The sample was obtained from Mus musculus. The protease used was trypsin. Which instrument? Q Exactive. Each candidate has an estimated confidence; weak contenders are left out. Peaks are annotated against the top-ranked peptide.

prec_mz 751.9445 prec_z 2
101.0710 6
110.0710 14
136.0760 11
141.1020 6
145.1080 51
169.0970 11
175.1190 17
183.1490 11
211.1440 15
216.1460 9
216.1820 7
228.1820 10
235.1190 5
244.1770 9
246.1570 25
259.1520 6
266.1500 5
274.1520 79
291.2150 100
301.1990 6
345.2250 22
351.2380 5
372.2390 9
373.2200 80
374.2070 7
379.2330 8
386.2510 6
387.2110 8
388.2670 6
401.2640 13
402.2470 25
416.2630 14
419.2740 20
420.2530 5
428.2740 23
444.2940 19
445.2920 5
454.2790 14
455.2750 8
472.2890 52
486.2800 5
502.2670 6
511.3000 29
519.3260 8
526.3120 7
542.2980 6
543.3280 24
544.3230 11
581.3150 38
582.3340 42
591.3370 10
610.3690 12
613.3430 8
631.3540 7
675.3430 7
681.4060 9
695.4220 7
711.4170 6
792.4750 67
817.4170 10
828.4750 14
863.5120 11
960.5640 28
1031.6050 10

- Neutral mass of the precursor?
  It is 1501.874 Da, since (m/z − 1.00728) × 2 gives that value.

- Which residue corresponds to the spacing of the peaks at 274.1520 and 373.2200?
  With a residue mass of 99.0684, valine (V) matches the gap of 99.0680.

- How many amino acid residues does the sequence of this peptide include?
  11 residues in total.

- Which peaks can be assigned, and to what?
  y1 +K[iTRAQ4plex] = 291.2150; y2 +Q = 419.2740; y3 +Y = 582.3340; y4 +L = 695.4220; y5 +P = 792.4750; y6 +A = 863.5120; y7 +P = 960.5640; y8 +A = 1031.6050; b1 +[iTRAQ4plex]-E = 274.1520; b2 +V = 373.2200; b3 +V = 472.2890; b4 +A = 543.3280; b6 +PA = 711.4170; y2-H2O = 401.2640; y2-NH3 = 402.2470; b3-H2O = 454.2790; a1 = 246.1570; a2 = 345.2250; a3 = 444.2940; internal AP-CO = 141.1020; internal AP = 169.0970; internal PL-CO = 183.1490; internal PL = 211.1440; internal PAP = 266.1500; internal PLY = 374.2070; internal PAPL = 379.2330; internal PLYQ = 502.2670; internal PAPLY = 542.2980; imm. Q = 101.0710; imm. Y = 136.0760; tag ion = 145.1080

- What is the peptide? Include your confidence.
  [iTRAQ4plex]-EVVAPAPLYQK[iTRAQ4plex] (0.99)

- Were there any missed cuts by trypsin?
  No missed sites.

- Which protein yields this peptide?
  Leucine rich repeat containing 37A (Lrrc37a, B1AWG4), residues 1206 to 1216.